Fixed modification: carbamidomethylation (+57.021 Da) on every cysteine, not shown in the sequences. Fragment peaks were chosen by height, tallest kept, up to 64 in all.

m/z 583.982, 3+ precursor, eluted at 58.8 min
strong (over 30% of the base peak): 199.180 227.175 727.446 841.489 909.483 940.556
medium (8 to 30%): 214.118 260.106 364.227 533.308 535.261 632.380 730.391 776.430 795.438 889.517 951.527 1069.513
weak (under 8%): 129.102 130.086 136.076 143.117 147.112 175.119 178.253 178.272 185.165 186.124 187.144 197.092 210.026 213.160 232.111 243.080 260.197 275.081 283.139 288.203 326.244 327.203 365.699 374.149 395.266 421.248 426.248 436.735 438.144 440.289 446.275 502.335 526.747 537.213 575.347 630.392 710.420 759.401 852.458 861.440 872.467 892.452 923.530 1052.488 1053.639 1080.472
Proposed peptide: KGVYLTNIMPQGVAMK (very likely)
Calculated monoisotopic mass: 1748.9317 Da; Intensity explained: 10%; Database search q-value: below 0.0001; Protein: Na/Pi cotransporter C-terminal-associated protein 1 (Pdzk1, A0A0R4J1V0); Position in protein: 156-171; Measured neutral mass: 1748.924 Da
Fragment annotation: 147.112 is y1, 730.391 is y7, 365.699 is y7++, 186.124 is b2, 776.430 is b7, 889.517 is b8, 129.102 is y1-H2O, 130.086 is y1-NH3, 759.401 is b7-NH3, 136.076 is immonium Y
Probable second peptide in the scan: IIVNPQTILR (2+, m/z 583.87): 175.119 is y1, 227.175 is b2, 288.203 is y2, 326.244 is b3, 440.289 is b4, 502.335 is y4, 630.392 is y5, 727.446 is y6, 841.489 is y7, 940.556 is y8, 1053.639 is y9

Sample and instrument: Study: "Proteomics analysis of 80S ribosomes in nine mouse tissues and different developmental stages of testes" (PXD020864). Species sampled: Mus musculus. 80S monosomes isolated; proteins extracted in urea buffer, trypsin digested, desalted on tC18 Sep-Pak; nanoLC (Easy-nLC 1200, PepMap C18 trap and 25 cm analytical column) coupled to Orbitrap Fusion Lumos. Sample details: material: kidney; time: adult; extract: 80S ribosome (monosome) proteins. The enzyme used for digestion was trypsin. Fragment spectra were generated by HCD and measured on Orbitrap Fusion Lumos.